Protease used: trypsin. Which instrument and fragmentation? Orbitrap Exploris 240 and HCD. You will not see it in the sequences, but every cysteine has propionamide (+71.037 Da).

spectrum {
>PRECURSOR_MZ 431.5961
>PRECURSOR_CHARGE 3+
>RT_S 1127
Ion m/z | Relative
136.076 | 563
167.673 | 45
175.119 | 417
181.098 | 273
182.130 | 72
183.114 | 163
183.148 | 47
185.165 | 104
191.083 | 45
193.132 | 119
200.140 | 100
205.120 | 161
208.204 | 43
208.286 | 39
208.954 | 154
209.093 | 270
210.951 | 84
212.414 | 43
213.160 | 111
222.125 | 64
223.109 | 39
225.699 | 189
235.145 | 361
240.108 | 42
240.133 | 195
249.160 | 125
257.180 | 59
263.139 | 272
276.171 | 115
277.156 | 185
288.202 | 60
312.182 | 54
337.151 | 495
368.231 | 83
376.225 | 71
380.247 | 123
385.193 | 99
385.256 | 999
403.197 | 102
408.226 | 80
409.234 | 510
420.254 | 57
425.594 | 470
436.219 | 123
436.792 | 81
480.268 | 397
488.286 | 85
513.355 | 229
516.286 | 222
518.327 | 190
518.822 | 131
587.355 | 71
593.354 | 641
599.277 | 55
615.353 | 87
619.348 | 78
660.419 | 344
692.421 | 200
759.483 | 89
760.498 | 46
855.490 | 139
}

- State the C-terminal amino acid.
  Arginine, written R.

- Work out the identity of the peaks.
  * 175.119 = y1 +R
* 288.202 = y2 +L
* 385.256 = y3 +P
* 193.132 = y3^2+
* 513.355 = y4 +K
* 257.180 = y4^2+
* 660.419 = y5 +F
* 759.483 = y6 +V
* 380.247 = y6^2+
* 436.792 = y7^2+ +L
* 518.327 = y8^2+ +Y
* 368.231 = y3-17
* 240.133 = b2-18
* 403.197 = b3-18
* 516.286 = b4-18
* 615.353 = b5-18
* 425.594 = precursor-18^3+
* 185.165 = internal LV-28
* 213.160 = internal LV
* 249.160 = internal YL-28
* 276.171 = internal FK
* 277.156 = internal YL
* 376.225 = internal YLV
* 136.076 = immonium Y

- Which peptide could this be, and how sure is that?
  EKYLVFKPLR
Posterior probability: 99%

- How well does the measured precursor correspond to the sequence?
  Using the theoretical m/z of 431.5957, one obtains an error of +0.9 ppm.